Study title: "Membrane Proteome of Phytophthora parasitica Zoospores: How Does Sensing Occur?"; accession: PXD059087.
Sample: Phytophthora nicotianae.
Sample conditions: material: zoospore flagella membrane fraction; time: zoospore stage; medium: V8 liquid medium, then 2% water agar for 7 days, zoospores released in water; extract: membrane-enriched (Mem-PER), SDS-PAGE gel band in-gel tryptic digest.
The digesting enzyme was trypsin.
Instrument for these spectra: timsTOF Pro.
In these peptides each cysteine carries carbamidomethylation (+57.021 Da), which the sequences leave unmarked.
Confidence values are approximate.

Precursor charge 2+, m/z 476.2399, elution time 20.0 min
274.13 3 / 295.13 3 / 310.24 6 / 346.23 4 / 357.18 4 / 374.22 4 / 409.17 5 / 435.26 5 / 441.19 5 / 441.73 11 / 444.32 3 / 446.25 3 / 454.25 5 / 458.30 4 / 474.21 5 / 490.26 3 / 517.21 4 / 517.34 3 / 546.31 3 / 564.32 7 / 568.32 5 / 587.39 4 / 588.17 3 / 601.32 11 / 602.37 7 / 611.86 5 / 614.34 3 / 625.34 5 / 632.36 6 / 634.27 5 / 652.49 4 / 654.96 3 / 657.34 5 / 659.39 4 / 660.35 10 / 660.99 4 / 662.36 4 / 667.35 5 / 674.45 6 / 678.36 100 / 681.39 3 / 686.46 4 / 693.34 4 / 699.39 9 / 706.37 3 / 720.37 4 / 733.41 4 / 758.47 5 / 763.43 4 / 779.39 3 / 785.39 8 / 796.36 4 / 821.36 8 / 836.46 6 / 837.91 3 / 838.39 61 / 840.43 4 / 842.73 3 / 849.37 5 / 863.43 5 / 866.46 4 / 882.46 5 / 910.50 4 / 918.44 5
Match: LCNELFR (prob. 95%)
Calculated mass: 950.4644 Da; Share of listed intensity explained: 44%; Bond coverage: 4 of 6; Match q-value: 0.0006
Peak assignments:
274.13 3 "b2" / 295.13 3 "?" / 310.24 6 "?" / 346.23 4 "?" / 357.18 4 "internal-NEL" / 374.22 4 "?" / 409.17 5 "?" / 435.26 5 "?" / 441.19 5 "?" / 441.73 11 "?" / 444.32 3 "?" / 446.25 3 "?" / 454.25 5 "?" / 458.30 4 "?" / 474.21 5 "?" / 490.26 3 "?" / 517.21 4 "b4" / 517.34 3 "?" / 546.31 3 "y4-H2O" / 564.32 7 "y4" / 568.32 5 "?" / 587.39 4 "?" / 588.17 3 "?" / 601.32 11 "?" / 602.37 7 "?" / 611.86 5 "?" / 614.34 3 "?" / 625.34 5 "?" / 632.36 6 "?" / 634.27 5 "?" / 652.49 4 "?" / 654.96 3 "?" / 657.34 5 "?" / 659.39 4 "?" / 660.35 10 "y5-H2O" / 660.99 4 "?" / 662.36 4 "?" / 667.35 5 "?" / 674.45 6 "?" / 678.36 100 "y5" / 681.39 3 "?" / 686.46 4 "?" / 693.34 4 "?" / 699.39 9 "?" / 706.37 3 "?" / 720.37 4 "?" / 733.41 4 "?" / 758.47 5 "?" / 763.43 4 "?" / 779.39 3 "?" / 785.39 8 "?" / 796.36 4 "?" / 821.36 8 "y6-NH3" / 836.46 6 "?" / 837.91 3 "?" / 838.39 61 "y6" / 840.43 4 "?" / 842.73 3 "?" / 849.37 5 "?" / 863.43 5 "?" / 866.46 4 "?" / 882.46 5 "?" / 910.50 4 "?" / 918.44 5 "?"